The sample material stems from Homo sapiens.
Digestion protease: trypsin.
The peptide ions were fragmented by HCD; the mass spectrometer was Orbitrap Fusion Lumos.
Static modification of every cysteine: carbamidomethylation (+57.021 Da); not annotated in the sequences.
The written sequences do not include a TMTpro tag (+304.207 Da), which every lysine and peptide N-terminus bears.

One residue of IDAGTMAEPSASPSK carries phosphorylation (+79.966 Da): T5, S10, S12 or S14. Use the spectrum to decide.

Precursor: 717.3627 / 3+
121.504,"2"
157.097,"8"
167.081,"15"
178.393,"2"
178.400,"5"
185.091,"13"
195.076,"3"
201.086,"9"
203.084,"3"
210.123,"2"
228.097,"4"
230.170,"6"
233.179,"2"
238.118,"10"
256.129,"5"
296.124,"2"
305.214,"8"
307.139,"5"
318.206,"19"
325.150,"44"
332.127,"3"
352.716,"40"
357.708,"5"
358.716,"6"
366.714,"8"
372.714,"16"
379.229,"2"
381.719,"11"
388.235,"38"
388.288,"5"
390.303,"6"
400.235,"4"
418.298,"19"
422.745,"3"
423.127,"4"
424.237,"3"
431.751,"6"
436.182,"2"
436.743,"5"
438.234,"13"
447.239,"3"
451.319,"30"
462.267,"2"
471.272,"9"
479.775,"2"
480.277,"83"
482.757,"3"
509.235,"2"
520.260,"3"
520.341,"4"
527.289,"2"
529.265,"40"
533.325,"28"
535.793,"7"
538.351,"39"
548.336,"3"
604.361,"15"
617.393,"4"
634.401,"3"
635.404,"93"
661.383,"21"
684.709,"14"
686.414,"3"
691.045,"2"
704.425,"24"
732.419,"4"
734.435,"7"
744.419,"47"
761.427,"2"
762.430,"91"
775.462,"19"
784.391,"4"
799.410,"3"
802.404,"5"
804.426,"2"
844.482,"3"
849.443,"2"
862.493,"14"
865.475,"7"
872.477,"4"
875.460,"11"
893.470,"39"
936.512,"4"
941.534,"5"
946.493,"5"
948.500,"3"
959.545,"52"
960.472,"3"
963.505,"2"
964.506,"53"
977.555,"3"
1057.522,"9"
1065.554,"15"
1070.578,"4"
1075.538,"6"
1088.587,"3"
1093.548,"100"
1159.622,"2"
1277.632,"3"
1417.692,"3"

The modification is on S12: IDAGTMAEPSAS(ph)PSK. y4 at 802.404 and b10 at 1277.632 can be explained by S12 but not by S10. A fit to y3++ at 318.206, y2 at 538.351 and y3 at 635.404 is obtained with S12 and not with S14. The ion evidence from b5 at 762.430, b7 at 964.506 and b8 at 1093.548 matches a modified S12 and not a modification on T5.

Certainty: 99%
Ions assigned: 157.097 (internal PS-CO), 167.081 (internal PS-H2O), 185.091 (internal PS), 201.086 (internal AE), 203.084 (internal MA), 238.118 (internal PSA-H2O), 256.129 (internal PSA), 305.214 (intact tag), 318.206 (y3++), 332.127 (internal MAE), 352.716 (y4-H3PO4++), 388.235 (y5-H3PO4++), 390.303 (a1), 418.298 (b1), 423.127 (internal PSAS(ph)), 431.751 (y6-H3PO4++), 451.319 (y1), 480.277 (y7-H3PO4++), 520.260 (y7-H2O++), 520.341 (y2-H2O), 529.265 (y7++), 533.325 (b2), 538.351 (y2), 604.361 (b3), 617.393 (y3-H2O), 635.404 (y3), 661.383 (b4), 704.425 (y4-H3PO4), 734.435 (a5), 744.419 (b5-H2O), 762.430 (b5), 775.462 (y5-H3PO4), 784.391 (y4-H2O), 802.404 (y4), 862.493 (y6-H3PO4), 865.475 (a6), 875.460 (b6-H2O), 893.470 (b6), 936.512 (a7), 946.493 (b7-H2O), 959.545 (y7-H3PO4), 960.472 (y6), 964.506 (b7), 1057.522 (y7), 1065.554 (a8), 1075.538 (b8-H2O), 1088.587 (y8-H3PO4), 1093.548 (b8), 1159.622 (y9-H3PO4), 1277.632 (b10), 1417.692 (b12-H3PO4)